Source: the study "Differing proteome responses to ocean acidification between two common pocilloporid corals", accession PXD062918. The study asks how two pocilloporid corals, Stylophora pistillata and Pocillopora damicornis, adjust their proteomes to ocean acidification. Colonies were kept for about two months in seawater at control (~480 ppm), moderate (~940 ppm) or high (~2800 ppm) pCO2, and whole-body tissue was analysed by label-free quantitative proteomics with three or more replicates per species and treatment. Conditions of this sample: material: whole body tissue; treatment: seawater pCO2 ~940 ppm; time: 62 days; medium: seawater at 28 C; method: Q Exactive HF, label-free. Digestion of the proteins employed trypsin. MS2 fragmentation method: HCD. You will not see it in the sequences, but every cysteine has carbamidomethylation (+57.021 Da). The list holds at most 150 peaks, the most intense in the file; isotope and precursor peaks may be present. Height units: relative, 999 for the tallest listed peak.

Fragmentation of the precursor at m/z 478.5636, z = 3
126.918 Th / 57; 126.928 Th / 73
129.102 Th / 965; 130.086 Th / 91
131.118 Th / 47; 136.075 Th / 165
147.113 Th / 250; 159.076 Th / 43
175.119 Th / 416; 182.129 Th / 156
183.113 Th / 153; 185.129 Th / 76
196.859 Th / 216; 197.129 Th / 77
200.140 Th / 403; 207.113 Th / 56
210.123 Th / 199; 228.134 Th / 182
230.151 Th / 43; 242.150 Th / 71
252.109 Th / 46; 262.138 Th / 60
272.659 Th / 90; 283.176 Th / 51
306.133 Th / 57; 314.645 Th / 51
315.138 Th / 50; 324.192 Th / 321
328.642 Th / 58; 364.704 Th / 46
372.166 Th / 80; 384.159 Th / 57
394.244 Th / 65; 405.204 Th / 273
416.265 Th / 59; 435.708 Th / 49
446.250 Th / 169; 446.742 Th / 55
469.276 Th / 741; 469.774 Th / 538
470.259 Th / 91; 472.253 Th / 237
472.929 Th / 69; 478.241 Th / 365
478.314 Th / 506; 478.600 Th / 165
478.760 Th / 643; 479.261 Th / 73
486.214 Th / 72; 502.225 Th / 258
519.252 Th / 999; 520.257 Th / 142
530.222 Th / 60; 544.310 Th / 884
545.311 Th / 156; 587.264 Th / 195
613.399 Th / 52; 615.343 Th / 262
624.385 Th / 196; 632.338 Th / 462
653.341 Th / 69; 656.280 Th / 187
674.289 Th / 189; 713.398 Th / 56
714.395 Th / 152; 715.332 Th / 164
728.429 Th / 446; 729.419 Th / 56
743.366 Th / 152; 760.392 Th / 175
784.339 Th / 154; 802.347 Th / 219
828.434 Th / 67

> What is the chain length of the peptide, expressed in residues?
Length: 12 residues.

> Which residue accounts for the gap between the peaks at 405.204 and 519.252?
They sit 114.048 apart, and that matches asparagine (N) (residue mass 114.043).

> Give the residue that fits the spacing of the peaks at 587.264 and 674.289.
Observed difference: 87.025. Matching residue: serine (S). Residue mass: 87.032.

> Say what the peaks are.
  175.119 y1
  405.204 y3
  519.252 y4
  632.338 y5
  760.392 y6
  372.166 b3
  486.214 b4
  587.264 b5
  674.289 b6
  802.347 b7
  502.225 y4-NH3
  743.366 y6-NH3
  656.280 b6-H2O
  328.642 b6-H2O^2+
  784.339 b7-H2O
  207.113 a2
  136.075 imm. Y
  520.257 y4 isotope

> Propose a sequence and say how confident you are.
AYHNTSQINTER (prob. 99%)

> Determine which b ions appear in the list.
b3, b4, b5, b6 and b7.

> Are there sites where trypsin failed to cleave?
No missed cleavages.